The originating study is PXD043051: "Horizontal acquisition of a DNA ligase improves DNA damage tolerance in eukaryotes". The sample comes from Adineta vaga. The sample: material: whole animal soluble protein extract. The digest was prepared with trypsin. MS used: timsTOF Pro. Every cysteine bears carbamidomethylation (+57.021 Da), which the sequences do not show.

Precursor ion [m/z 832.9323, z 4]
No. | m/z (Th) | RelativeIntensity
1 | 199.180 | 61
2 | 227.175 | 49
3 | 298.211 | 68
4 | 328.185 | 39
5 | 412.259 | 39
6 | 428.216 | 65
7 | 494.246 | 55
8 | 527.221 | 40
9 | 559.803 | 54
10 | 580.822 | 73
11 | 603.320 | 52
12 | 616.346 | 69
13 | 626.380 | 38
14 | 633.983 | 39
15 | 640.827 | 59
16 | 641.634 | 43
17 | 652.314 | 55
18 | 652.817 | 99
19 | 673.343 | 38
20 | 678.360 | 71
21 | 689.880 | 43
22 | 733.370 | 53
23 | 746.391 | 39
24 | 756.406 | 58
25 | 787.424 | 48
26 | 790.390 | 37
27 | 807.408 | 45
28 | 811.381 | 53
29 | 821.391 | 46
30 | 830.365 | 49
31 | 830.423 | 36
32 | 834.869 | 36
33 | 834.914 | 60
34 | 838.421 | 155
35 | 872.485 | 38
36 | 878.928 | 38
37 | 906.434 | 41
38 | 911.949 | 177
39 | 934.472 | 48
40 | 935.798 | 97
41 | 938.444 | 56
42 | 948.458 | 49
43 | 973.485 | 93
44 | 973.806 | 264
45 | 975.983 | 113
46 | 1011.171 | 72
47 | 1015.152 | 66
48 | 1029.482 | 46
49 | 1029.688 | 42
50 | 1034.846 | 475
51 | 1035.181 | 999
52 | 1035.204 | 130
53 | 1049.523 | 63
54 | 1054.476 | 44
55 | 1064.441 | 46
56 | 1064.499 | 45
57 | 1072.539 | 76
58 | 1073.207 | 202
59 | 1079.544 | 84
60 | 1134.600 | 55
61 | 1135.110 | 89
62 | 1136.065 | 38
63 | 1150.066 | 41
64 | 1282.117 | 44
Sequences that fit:
  LIALNELHQQAFQFSTALSHYEAEQQALK [very likely, 90%]
Modifications: none
Backbone bonds with an ion: 12 of 28
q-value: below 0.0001
Measured neutral mass: 3327.700 Da
Order not shown by the fragments: N5-Q10, S15-L18, S19-H20, Y21-E22, A23-K29
Assigned peaks:
787.424 → y7
1079.544 → y9
652.314 → y11++
838.421 → y15++
911.949 → y16++
975.983 → y17++
1049.523 → y18++
973.485 → y25+++
1011.171 → y26+++
1034.846 → y27+++
1072.539 → y28+++
227.175 → b2
298.211 → b3
580.822 → b10++
616.346 → b11++
689.880 → b12++
199.180 → a2
412.259 → IALN internal
428.216 → ALNE internal
1035.181 → y27+++ isotope